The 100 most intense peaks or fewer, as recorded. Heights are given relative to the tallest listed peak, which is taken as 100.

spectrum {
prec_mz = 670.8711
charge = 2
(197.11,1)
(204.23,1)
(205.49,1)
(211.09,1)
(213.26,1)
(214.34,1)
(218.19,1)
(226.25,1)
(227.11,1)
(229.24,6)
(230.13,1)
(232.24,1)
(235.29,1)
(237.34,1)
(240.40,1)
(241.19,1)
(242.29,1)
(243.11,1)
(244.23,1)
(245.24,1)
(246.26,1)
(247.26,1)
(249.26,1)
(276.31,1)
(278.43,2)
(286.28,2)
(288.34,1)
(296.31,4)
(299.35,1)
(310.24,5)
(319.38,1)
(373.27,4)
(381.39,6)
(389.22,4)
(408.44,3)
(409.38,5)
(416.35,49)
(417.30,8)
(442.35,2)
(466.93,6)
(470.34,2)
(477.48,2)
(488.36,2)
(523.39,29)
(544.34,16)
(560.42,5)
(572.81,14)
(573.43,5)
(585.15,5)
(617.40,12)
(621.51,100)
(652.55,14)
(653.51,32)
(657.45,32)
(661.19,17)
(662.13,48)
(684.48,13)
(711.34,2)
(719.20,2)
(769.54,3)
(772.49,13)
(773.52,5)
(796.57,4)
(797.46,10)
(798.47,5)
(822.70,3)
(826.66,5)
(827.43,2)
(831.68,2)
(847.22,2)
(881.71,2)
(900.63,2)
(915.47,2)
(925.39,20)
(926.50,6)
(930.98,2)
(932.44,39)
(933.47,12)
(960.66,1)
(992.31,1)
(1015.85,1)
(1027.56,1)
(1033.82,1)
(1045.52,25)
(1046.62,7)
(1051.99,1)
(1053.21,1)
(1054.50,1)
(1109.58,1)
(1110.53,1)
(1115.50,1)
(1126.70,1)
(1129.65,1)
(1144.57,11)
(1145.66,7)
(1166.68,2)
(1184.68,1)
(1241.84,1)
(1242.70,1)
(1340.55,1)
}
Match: VPVIC(cam)DLKPSGR (near certain)
Modifications: carbamidomethylation on C5
Chemical formula: C58H101N17O17S
Monoisotopic mass: 1339.7282 Da
Mass error: -0.4 ppm
Explained intensity: 73%
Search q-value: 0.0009
Measured neutral mass: 1339.728 Da
Order not shown by the fragments: P9-R12
Fragment ions: 416.35 = y4, 544.34 = y5, 657.45 = y6, 772.49 = y7, 932.44 = y8, 466.93 = y8^2, 1045.52 = y9, 523.39 = y9^2, 1144.57 = y10, 572.81 = y10^2, 621.51 = y11^2, 296.31 = b3, 409.38 = b4, 684.48 = b6, 797.46 = b7, 925.39 = b8, 381.39 = a4, 769.54 = a7, 662.13 = precursor-H2O^2, 417.30 = y4 M+1, 773.52 = y7 M+1, 798.47 = b7 M+1, 926.50 = b8 M+1, 933.47 = y8 M+1, 1046.62 = y9 M+1, 1145.66 = y10 M+1

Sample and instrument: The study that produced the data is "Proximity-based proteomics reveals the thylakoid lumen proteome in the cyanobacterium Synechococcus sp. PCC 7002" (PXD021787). The study's record names Synechococcus sp. and Picosynechococcus sp. PCC 7002. The sample: strain: PCC 7002; material: cells; medium: A+ medium, 37 °C, continuous light; treatment: biotin-phenol 2.5 mM 30 min then H2O2 10 mM 1 min (APEX2 labelling); extract: streptavidin enrichment of biotinylated proteins, on-bead trypsin digest. Proteins were subjected to digestion with trypsin. Note that the instrument was Q Exactive HF-X. The fragment scans are low resolution (about ±0.5 m/z).